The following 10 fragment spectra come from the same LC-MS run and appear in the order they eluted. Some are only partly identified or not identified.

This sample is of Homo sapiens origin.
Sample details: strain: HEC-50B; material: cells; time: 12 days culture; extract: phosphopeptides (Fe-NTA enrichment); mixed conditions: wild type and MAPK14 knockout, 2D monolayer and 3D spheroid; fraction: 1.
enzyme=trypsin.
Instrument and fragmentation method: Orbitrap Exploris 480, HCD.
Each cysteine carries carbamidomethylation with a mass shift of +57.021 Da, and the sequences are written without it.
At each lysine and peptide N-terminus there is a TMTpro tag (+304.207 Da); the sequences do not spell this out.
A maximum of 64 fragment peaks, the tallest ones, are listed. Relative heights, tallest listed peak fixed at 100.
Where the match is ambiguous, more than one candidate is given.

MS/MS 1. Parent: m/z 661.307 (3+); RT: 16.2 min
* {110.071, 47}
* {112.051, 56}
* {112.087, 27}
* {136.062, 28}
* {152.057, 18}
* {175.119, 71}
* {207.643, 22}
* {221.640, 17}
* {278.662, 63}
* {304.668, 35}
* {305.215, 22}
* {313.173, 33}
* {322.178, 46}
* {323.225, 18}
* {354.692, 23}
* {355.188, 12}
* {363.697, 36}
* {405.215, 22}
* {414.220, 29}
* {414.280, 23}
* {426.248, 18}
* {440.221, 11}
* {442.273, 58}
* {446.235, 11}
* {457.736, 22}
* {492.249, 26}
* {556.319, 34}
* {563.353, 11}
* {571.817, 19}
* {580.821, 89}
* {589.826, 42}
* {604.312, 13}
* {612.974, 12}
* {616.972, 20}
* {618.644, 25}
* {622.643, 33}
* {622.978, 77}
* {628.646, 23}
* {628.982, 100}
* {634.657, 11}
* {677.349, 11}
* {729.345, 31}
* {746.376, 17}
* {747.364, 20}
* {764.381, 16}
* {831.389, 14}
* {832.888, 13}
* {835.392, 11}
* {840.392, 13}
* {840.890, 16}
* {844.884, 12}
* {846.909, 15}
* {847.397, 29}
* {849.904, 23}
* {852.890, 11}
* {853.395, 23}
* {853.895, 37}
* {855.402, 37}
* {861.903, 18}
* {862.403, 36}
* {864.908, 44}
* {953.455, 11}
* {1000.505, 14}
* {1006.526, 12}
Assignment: HNST(ph)TSSTSSGGYRR - low / HNS(ph)TTSSTSSGGYRR - very low
The doubt is over which residue is modified.
Protein: Abl interactor 1 (ABI1, Q8IZP0) | Protein positions: 321-335
Peak annotations (best match): 110.071 imm(H); 112.087 imm(R-17); 175.119 y1; 221.640 b1^2; 278.662 b2^2; 304.668 y5^2; 305.215 tag ion; 313.173 b3-18^2; 322.178 b3^2; 363.697 b4-98^2; 414.220 b5-98^2; 414.280 a1; 442.273 b1; 457.736 b6-98^2; 556.319 b2; 628.646 precursor-98^3; 677.349 y6-18; 764.381 y7-18

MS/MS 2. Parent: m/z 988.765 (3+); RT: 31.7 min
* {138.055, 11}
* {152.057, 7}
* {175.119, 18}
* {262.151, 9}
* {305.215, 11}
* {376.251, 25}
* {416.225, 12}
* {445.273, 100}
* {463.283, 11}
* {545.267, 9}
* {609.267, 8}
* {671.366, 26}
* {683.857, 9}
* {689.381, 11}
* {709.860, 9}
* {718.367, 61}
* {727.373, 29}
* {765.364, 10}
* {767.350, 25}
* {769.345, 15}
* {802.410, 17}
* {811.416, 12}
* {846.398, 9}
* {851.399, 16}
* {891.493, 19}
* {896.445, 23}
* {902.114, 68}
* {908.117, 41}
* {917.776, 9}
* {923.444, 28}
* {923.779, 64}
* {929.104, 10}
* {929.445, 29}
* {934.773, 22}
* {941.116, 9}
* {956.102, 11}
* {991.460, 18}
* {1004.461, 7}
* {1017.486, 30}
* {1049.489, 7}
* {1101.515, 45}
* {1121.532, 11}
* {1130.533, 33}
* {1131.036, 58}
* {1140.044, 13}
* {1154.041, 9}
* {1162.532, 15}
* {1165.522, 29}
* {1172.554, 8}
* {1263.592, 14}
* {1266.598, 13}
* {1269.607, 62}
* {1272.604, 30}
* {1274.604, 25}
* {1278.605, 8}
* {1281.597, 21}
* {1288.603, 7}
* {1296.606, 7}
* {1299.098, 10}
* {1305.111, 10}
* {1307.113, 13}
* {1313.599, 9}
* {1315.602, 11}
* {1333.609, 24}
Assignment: AS(ph)PEPQRENAS(ph)PAPGTTAEEAM(ox)SR - high
Explained intensity: 38% | Protein: Large proline-rich protein BAG6 (BAG6, P46379) | Protein positions: 963-986
Peak annotations: 175.119 y1; 262.151 y2; 305.215 tag ion; 376.251 b1; 416.225 y4-64; 445.273 b2-98; 545.267 y5-64; 609.267 y5; 671.366 b4-98; 683.857 b10-98^2; 767.350 b11-98^2; 769.345 b4; 846.398 y8-64; 851.399 b13-98^2; 956.102 precursor-98^3; 1004.461 y10-64; 1049.489 y20-98^2; 1101.515 y11-64; 1162.532 y22-98^2; 1165.522 y11; 1172.554 y12-64; 1269.607 y13-64; 1315.602 y13-18; 1333.609 y13

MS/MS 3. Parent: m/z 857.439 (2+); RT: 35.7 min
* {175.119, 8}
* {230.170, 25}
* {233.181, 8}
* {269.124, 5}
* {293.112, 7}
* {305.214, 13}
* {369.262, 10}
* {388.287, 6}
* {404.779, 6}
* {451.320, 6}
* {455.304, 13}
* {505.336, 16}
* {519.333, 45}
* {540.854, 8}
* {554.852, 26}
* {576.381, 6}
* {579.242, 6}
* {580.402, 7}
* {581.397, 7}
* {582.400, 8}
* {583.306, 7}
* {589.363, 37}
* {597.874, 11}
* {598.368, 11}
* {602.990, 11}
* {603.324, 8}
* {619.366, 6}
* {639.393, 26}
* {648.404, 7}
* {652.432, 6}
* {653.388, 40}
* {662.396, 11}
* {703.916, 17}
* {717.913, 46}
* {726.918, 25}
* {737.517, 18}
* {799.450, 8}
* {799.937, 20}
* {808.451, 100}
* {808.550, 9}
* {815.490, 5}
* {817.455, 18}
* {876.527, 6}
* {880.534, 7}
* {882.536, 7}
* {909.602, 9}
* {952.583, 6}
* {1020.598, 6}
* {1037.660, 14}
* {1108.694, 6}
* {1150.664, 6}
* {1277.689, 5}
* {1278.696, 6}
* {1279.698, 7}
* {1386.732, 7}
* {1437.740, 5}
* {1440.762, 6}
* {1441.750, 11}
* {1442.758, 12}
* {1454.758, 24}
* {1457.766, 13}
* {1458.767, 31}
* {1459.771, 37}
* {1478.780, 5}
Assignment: KATQAS(ph)QEY - high / KATQASQEY(ph) - very low
The doubt is over which residue is modified.
Explained intensity: 42% | Protein: Histone H2AX (H2AX, P16104) | Protein positions: 135-143
Peak annotations (best match): 293.112 y2-18; 305.214 tag ion; 519.333 b4^2; 554.852 b5^2; 579.242 y5-98; 589.363 b6-98^2; 653.388 b7-98^2; 717.913 b8-98^2; 737.517 b1; 808.451 precursor-98^2; 808.550 b2; 909.602 b3; 1037.660 b4; 1108.694 b5; 1386.732 b7-17

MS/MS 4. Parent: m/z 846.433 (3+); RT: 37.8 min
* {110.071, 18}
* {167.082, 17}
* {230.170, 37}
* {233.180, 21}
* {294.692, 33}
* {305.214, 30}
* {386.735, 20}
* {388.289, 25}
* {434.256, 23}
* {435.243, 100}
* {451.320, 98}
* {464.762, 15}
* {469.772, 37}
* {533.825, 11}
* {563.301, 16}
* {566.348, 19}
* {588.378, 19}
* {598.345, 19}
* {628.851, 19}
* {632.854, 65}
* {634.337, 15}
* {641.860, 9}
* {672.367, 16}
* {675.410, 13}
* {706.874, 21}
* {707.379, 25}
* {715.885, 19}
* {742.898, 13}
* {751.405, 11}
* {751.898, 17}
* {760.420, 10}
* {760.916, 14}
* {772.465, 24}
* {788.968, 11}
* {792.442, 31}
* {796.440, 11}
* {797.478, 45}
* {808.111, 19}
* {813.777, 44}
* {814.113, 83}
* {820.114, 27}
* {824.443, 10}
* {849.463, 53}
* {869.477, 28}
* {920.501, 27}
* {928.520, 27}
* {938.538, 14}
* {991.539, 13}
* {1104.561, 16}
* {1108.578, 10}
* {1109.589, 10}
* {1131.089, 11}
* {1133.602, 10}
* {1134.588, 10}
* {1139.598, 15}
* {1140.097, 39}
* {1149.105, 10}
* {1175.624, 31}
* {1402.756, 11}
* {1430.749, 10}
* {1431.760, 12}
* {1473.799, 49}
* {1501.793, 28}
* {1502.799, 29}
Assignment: EEAKES(ph)PSAAGPEDK - very high
Explained intensity: 38% | Protein: MAP7 domain-containing protein 1 (MAP7D1, Q3KQU3) | Protein positions: 512-526
Peak annotations: 305.214 tag ion; 434.256 b1; 451.320 y1; 533.825 b4^2; 563.301 b2; 566.348 y2; 598.345 b5^2; 632.854 b6-98^2; 634.337 b3; 760.420 b9-98^2; 760.916 b9-98^2 isotope; 792.442 y4; 813.777 precursor-98^3; 814.113 precursor-98^3 isotope; 824.443 b11-98^2; 849.463 y5; 920.501 y6; 991.539 y7; 1175.624 y9

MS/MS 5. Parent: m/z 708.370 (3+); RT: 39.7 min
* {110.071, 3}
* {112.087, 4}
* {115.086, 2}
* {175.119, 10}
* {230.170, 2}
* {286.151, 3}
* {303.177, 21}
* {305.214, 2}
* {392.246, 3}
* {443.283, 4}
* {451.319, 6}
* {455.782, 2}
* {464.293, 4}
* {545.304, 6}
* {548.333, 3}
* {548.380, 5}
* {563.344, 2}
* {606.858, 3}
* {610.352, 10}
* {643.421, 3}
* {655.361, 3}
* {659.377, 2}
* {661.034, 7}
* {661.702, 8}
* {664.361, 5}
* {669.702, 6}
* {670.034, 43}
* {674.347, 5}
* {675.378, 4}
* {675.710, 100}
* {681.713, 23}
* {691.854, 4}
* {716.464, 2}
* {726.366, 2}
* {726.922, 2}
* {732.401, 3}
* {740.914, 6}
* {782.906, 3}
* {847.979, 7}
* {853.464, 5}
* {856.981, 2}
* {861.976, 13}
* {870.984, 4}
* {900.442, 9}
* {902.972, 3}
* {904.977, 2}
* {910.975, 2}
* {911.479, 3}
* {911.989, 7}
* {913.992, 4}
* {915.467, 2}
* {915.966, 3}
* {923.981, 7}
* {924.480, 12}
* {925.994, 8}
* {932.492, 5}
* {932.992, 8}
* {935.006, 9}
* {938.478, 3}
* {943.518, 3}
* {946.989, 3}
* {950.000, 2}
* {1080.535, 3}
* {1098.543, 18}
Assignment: RLS(ph)QRPTPEELEQR - very high
Explained intensity: 46% | Protein: Phosphatase and actin regulator 4 (PHACTR4, Q8IZ21) | Protein positions: 588-601
Peak annotations: 112.087 imm(R-17); 175.119 y1; 286.151 y2-17; 303.177 y2; 305.214 tag ion; 464.293 b5-98^2; 545.304 y4; 563.344 b7-98^2; 643.421 b3-98; 674.347 y5; 675.710 precursor-98^3; 691.854 y11^2; 726.366 y12-98^2; 740.914 b10-98^2; 782.906 y13-98^2; 861.976 b12-98^2; 900.442 y7; 1080.535 y9-18; 1098.543 y9

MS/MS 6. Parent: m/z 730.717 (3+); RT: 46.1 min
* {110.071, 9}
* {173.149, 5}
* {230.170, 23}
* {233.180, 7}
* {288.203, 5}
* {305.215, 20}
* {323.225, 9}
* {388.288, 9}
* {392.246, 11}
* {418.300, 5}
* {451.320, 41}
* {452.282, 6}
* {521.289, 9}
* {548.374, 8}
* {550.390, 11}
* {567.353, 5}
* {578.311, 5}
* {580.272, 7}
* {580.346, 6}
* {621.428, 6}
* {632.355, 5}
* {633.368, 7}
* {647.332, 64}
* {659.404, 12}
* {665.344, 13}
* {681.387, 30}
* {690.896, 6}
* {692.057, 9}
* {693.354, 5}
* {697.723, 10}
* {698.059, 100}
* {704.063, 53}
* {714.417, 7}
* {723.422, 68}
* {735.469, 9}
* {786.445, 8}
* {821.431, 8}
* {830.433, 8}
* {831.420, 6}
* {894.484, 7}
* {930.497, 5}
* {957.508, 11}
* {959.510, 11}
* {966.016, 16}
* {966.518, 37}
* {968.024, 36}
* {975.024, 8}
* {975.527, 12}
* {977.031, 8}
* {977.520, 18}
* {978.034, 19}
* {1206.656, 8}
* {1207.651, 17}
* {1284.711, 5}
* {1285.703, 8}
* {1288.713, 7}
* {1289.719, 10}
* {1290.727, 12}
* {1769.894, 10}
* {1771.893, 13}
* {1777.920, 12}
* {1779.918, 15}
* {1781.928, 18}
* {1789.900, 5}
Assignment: SEGSPS(ph)QRLENAVK - low / SEGS(ph)PSQRLENAVK - low
The doubt is over which residue is modified.
Protein: Mitogen-activated protein kinase kinase kinase kinase 4 (MAP4K4, O95819) | Protein positions: 712-725
Peak annotations (best match): 305.215 tag ion; 392.246 b1; 451.320 y1; 521.289 b2; 550.390 y2; 567.353 y7^2; 578.311 b3; 621.428 y3; 647.332 b4-18; 665.344 b4; 698.059 precursor-98^3; 714.417 y10-98^2; 735.469 y4; 786.445 y12-98^2; 821.431 b13-98^2; 831.420 b6-98

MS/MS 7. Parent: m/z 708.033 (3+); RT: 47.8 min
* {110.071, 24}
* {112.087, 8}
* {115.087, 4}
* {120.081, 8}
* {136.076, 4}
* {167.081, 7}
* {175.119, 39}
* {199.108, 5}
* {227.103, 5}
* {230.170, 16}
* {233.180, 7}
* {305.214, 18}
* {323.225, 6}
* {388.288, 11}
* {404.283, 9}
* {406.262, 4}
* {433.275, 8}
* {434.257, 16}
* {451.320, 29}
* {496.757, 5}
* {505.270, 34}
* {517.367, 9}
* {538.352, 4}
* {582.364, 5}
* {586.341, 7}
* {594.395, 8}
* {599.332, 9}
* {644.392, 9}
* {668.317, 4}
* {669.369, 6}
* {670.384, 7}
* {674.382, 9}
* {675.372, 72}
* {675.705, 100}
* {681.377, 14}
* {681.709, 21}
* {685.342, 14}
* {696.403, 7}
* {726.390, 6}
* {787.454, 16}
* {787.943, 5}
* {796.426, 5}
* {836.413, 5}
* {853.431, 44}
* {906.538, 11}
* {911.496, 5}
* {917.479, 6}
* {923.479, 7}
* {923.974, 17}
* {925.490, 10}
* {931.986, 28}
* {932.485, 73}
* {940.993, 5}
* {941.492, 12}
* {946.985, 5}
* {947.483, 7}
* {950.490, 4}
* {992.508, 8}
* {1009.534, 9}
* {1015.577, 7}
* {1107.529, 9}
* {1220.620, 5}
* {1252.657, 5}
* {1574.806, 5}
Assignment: QAS(ph)TLIDRPAPHFER - high / QAST(ph)LIDRPAPHFER - very low
The doubt is over which residue is modified.
Explained intensity: 52% | Protein: Band 4.1-like protein 2 (EPB41L2, O43491) | Protein positions: 527-541
Peak annotations (best match): 110.071 imm(H); 112.087 imm(R-17); 120.081 imm(F); 175.119 y1; 305.214 tag ion; 433.275 b1; 496.757 y8-17^2; 505.270 y8^2; 586.341 b8-98^2; 668.317 y5-17; 670.384 b10-98^2; 674.382 b4-98; 675.372 precursor-98^3; 675.705 precursor-98^3 isotope; 685.342 y5; 726.390 y12^2; 796.426 y14-98^2; 836.413 y7-17; 853.431 y7; 925.490 b14-98^2; 992.508 y8-17; 1009.534 y8; 1015.577 b7-98; 1107.529 y9-17; 1220.620 y10-17

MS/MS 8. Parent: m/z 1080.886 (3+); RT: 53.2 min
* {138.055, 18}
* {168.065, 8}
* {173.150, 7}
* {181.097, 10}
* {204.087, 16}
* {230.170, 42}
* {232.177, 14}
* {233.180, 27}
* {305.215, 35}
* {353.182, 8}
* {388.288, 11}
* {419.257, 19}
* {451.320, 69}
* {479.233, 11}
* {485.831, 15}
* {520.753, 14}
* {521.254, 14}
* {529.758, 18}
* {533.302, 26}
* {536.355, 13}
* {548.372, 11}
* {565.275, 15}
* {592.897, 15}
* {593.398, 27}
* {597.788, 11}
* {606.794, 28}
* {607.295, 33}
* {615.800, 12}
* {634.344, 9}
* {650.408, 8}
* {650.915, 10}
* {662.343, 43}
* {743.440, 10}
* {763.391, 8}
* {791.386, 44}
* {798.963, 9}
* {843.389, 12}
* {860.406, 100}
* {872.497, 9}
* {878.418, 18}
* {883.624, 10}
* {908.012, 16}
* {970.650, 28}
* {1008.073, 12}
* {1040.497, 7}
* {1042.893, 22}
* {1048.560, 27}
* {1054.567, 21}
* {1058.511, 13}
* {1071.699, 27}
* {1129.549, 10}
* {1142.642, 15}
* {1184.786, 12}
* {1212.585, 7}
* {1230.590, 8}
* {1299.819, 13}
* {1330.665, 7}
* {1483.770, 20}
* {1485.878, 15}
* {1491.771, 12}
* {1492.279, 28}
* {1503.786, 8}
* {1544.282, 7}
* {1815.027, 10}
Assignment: NNEESPT(ph)ATVAEQGEDITSKK - low / NNEES(ph)PTATVAEQGEDITSKK - low
The doubt is over which residue is modified.
Protein: Peptidyl-prolyl cis-trans isomerase FKBP5 (FKBP5, Q13451) | Protein positions: 9-29
Peak annotations (best match): 305.215 tag ion; 419.257 b1; 451.320 y1; 485.831 y3^2; 533.302 b2; 536.355 y4^2; 592.897 y5^2; 634.344 a3; 650.408 y6^2; 650.915 y6^2 isotope; 662.343 b3; 743.440 y8^2; 763.391 a4; 791.386 b4; 798.963 y9-17^2; 860.406 b5-18; 878.418 b5; 883.624 y2; 970.650 y3; 1058.511 b7-98; 1071.699 y4; 1129.549 b8-98; 1184.786 y5; 1230.590 b9-98; 1299.819 y6; 1485.878 y8

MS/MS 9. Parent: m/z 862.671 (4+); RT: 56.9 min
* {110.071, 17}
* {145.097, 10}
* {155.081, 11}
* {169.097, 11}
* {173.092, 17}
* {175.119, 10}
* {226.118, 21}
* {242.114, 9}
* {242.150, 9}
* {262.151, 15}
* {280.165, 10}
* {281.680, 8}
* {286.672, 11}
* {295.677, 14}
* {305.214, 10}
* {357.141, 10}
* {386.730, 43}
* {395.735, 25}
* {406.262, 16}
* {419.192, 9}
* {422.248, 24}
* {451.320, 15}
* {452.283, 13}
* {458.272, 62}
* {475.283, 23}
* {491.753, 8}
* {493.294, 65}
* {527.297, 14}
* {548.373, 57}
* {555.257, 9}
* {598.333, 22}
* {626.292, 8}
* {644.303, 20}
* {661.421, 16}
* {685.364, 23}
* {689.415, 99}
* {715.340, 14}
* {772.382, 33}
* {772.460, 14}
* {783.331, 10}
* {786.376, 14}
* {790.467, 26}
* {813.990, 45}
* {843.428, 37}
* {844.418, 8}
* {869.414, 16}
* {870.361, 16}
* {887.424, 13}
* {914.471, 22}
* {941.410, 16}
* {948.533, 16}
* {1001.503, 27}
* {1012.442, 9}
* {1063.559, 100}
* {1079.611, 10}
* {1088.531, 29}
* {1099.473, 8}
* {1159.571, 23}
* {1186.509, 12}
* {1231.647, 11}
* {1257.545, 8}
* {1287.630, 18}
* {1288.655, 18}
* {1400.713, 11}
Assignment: TSPVTASDPAGPSYAAATLQASSAASSAS(ph)PVSR - very high
Explained intensity: 66% | Protein: DNA repair protein XRCC1 (XRCC1, P18887) | Protein positions: 198-230
Peak annotations: 145.097 int. TA-28; 155.081 int. GP; 169.097 int. PA; 173.092 int. TA; 175.119 y1; 226.118 int. PAG; 242.114 int. GPS; 242.150 int. LQ; 262.151 y2; 305.214 tag ion; 406.262 b1; 419.192 int. PSYA; 458.272 y4; 475.283 b2-18; 493.294 b2; 527.297 y5-98; 598.333 y6-98; 661.421 a4; 685.364 y7-98; 689.415 b4; 715.340 y30^4; 772.460 b5-18; 783.331 y7; 790.467 b5; 843.428 y9-98; 914.471 y10-98; 941.410 y9; 948.533 b7; 1001.503 y11-98; 1012.442 y10; 1063.559 b8; 1088.531 y12-98; 1099.473 y11; 1159.571 y13-98; 1186.509 y12; 1231.647 b10; 1257.545 y13; 1287.630 y14-98; 1400.713 y15-98

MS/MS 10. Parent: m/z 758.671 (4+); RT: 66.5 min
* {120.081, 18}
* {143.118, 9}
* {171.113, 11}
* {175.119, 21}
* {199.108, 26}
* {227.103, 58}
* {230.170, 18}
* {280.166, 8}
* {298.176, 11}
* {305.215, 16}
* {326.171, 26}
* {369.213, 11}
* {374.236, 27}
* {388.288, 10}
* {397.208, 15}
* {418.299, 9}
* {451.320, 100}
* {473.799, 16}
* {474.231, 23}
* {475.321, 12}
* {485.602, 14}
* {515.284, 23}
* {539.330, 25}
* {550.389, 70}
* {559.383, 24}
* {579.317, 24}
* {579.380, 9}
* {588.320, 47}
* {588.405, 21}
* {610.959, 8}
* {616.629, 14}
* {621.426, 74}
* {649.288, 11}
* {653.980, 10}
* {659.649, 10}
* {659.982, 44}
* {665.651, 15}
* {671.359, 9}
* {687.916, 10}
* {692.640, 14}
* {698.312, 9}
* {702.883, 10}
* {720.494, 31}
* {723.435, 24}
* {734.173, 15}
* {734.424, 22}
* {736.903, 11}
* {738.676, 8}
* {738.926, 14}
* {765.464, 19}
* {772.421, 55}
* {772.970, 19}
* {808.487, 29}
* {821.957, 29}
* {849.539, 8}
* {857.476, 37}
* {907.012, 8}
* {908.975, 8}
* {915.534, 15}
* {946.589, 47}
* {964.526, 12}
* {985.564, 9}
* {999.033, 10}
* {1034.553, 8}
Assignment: S(ph)PSSKPSLAVAVDSAPEVAVK - high
Explained intensity: 66% | Protein: Pre-mRNA-processing factor 17 (CDC40, O60508) | Protein positions: 43-63
Peak annotations: 143.118 int. AV-28; 171.113 int. AV; 199.108 int. PE-28; 227.103 int. PE; 280.166 int. PSL-18; 298.176 int. PSL; 305.215 tag ion; 326.171 int. PEV; 369.213 int. PSLA; 397.208 int. APEV; 451.320 y1; 473.799 y6^2; 539.330 b5-98^2; 550.389 y2; 579.317 b5-18^2; 588.320 b5^2; 621.426 y3; 671.359 b7-18^2; 687.916 b8-98^2; 720.494 y4; 723.435 b9-98^2; 736.903 b8^2; 772.421 b9^2; 772.970 b10-98^2; 808.487 b11-98^2; 821.957 b10^2; 849.539 y5; 857.476 b11^2; 907.012 b12^2; 915.534 b13-98^2; 946.589 y6; 964.526 b13^2; 999.033 b14-18^2; 1034.553 b15-18^2